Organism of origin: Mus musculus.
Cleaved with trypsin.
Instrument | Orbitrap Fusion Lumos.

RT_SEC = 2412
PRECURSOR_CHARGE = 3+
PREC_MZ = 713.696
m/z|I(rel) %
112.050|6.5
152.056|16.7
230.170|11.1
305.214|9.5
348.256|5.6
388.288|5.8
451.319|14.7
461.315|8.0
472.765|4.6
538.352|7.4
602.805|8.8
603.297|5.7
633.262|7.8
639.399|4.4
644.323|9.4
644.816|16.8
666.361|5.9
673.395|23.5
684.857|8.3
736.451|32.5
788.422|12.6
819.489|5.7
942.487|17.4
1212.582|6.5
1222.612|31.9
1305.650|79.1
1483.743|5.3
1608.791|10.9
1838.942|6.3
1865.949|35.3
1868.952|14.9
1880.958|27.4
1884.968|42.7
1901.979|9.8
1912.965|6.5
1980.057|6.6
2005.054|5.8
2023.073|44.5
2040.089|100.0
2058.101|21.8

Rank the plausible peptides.
(tmtpro)-RPDDRYDT(ph)PTSK(tmtpro), probability 99%

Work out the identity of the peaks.
| m/z | ion |
|---|---|
| 451.32 | y1+ |
| 538.35 | y2+ |
| 639.40 | y3+ |
| 736.45 | y4+ |
| 461.32 | b1+ |
| 673.40 | b3+ |
| 788.42 | b4+ |
| 472.77 | b5++ |
| 1222.61 | b7+ |
| 819.49 | y5-H3PO4+ |
| 684.86 | y9-H3PO4++ |
| 1483.74 | y10-H3PO4+ |
| 602.81 | b7-H2O++ |
| 603.30 | b7-NH3++ |
| 1305.65 | b8-H3PO4+ |
| 305.21 | cleaved tag |